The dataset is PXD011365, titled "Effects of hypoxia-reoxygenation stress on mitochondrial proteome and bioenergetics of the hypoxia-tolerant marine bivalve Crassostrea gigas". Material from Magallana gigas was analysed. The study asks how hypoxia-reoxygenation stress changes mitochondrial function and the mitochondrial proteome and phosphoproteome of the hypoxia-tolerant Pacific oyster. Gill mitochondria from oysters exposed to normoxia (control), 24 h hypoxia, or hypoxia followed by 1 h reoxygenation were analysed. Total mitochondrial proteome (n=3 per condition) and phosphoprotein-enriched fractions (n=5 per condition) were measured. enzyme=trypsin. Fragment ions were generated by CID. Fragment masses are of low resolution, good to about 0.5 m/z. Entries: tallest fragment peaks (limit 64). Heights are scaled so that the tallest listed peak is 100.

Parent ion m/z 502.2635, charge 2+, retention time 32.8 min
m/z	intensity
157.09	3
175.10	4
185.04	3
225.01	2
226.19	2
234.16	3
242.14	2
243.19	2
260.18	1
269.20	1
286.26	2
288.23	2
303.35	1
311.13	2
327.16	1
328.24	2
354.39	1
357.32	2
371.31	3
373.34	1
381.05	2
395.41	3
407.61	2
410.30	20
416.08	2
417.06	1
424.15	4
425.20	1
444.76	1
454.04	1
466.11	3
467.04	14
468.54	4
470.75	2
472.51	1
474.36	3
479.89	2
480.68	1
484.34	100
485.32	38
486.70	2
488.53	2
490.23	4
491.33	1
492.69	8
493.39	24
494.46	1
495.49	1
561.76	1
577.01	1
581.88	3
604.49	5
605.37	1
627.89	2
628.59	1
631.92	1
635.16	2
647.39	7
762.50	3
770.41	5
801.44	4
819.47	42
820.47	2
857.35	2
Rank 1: ALGDYIHSK
Certainty: confident
PTMs: none
Formula: C45H70N12O14
Theoretical neutral mass: 1002.5134 Da
Matched intensity: 73%
Bonds covered: 7 of 8
Fragment matches:
157.09,a2+
185.04,b2+
234.16,y2+
357.32,b4+
371.31,y3+
410.30,y7++
467.04,y8++
484.34,y4+
485.32,y4+ M+1
493.39,precursor-H2O++
647.39,y5+
762.50,y6+
770.41,b7+
801.44,y7-H2O+
819.47,y7+
820.47,y7+ M+1